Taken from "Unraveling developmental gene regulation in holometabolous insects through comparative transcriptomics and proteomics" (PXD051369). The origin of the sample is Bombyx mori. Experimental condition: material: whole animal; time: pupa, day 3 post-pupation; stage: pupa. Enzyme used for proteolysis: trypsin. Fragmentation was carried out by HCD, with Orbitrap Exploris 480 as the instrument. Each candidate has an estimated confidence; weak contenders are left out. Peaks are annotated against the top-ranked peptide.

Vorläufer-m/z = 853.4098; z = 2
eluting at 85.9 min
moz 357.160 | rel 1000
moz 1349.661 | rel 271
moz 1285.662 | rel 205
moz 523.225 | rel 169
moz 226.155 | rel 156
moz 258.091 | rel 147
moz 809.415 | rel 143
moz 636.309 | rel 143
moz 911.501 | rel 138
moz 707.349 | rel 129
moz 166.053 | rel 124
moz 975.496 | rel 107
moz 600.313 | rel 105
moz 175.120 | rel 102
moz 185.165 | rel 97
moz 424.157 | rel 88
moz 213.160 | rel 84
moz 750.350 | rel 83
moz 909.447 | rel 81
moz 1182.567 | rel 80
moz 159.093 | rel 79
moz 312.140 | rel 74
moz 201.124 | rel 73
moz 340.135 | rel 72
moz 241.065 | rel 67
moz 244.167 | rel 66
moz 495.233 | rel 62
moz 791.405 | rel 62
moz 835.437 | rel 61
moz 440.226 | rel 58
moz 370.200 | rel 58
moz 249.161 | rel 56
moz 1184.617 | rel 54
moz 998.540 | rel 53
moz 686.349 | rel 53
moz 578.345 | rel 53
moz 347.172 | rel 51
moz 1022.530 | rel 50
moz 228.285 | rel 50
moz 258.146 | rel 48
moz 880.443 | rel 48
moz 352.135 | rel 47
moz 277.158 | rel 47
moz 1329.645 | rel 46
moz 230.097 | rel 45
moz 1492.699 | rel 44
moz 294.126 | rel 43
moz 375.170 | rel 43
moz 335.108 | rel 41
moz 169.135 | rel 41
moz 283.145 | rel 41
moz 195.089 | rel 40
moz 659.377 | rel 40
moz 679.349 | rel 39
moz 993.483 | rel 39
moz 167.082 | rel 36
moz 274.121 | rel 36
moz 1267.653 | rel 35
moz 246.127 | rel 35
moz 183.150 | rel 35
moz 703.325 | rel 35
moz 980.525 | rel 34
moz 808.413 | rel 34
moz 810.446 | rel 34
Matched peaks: 166.053 y1 +M(ox); 352.135 y2 +W; 750.350 y6; 975.496 y8 +PK; 1349.661 y12; 258.091 b2 +C(cam)P; 357.160 b3 +V; 1267.653 b12; 375.170 y3-CH4SO; 686.349 y6-CH4SO; 911.501 y8-CH4SO; 1285.662 y12-CH4SO; 230.097 a2; 600.313 PGGYPK internal; 159.093 immonium W
ID: C(cam)PVPGGYPKPTISWM(ox)
Match confidence: strong, 85%
Other candidates: C(cam)PVPGGYPKPTISW(ox)M - very weak, 15%
Theoretical neutral mass: 1704.8004 Da | Bond coverage: 7 of 14 | Residues whose order the peaks leave open: C1-P2, P4-Y7, P8-K9, P10-I12